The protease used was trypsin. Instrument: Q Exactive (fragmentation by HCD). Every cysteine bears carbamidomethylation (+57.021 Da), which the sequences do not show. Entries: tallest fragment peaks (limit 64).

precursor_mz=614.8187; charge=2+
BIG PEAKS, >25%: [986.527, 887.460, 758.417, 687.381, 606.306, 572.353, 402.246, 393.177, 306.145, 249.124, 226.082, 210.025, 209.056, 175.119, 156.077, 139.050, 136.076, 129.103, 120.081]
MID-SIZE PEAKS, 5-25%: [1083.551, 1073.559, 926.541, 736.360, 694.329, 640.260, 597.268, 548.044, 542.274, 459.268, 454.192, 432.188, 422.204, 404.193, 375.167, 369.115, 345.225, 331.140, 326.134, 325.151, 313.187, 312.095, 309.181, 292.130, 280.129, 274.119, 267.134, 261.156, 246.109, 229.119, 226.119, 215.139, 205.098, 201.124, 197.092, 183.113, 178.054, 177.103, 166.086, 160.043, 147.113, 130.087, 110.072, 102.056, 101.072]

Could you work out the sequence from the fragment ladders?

The precursor m/z of 614.8187 at charge 2+ translates to a neutral mass of 1227.623 Da.

The y series is read from the C-terminus and starts from water plus a proton (19.018):
y1 175.119: +156.101 = R
y3 345.225: +170.106 = a gap that could be A + V, or G + L/I
y4 459.268: +114.043 = N
y5 572.353: +113.085 = L/I
y6 687.381: +115.028 = D
y7 758.417: +71.036 = A
y8 887.460: +129.043 = E
y9 986.527: +99.067 = V
Gap between the last y ion and the whole peptide (MH+): 242.10 = a gap that could be N + Q

That gives [242.10]VEADLN[170.106]R; these steps do not settle the rest. L stands for leucine or isoleucine, which have the same mass.

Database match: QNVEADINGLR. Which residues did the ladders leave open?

- QN: calculated 242.102, observed 242.10
- GL: calculated 170.106, observed 170.106
Total: 1227.621 Da calculated, 1227.623 Da from the precursor.

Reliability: 0.99
Annotated peaks: 175.119 is y1+, 345.225 is y3+, 459.268 is y4+, 572.353 is y5+, 687.381 is y6+, 758.417 is y7+, 887.460 is y8+, 986.527 is y9+, 1083.551 is y10-NH3+, 542.274 is y10-NH3++, 226.082 is b2-NH3+, 325.151 is b3-NH3+, 454.192 is b4-NH3+, 640.260 is b6-NH3+, 101.072 is a1+, 606.306 is parent-NH3++, 102.056 is Imm-E